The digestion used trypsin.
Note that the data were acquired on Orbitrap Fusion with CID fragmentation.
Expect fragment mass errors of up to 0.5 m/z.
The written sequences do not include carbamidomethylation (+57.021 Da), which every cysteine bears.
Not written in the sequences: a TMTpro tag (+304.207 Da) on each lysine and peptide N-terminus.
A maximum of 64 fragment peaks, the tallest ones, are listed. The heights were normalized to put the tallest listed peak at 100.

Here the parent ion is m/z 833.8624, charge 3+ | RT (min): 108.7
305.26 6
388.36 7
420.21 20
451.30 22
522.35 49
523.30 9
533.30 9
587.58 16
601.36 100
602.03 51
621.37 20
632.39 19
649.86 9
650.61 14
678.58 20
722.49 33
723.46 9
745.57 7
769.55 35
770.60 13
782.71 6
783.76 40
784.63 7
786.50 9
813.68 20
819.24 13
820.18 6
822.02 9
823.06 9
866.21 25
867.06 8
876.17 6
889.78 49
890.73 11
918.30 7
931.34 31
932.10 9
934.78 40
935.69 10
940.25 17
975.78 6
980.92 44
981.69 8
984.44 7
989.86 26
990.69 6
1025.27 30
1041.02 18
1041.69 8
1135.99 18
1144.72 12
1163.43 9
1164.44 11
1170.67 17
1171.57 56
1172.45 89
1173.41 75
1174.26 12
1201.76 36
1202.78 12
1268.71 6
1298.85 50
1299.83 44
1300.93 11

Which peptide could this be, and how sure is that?
DIVHKPGPIVLTVAK, near certain

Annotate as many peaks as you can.
420.21 = b1; 451.30 = y1; 522.35 = y2; 523.30 = y2 isotope; 533.30 = b2; 601.36 = y9^2+ or b5^2+; 621.37 = y3; 632.39 = b3; 649.86 = b6^2+ or y10^2+; 678.58 = b7^2+; 722.49 = y4; 723.46 = y4 isotope; 769.55 = b4; 770.60 = b4 isotope; 783.76 = b9^2+; 866.21 = y11^2+; 889.78 = b11^2+; 934.78 = y12^2+; 940.25 = b12^2+; 984.44 = y13^2+; 989.86 = b13^2+; 1025.27 = b14^2+; 1041.02 = y14^2+; 1144.72 = y8; 1201.76 = y9 or b5; 1298.85 = y10 or b6

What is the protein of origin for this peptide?
Segment polarity protein dishevelled homolog DVL-2 (DVL2, O14641), residues 339 to 353.

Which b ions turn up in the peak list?
b1, b2, b3, b4, b7, b9, b11, b12, b13 and b14.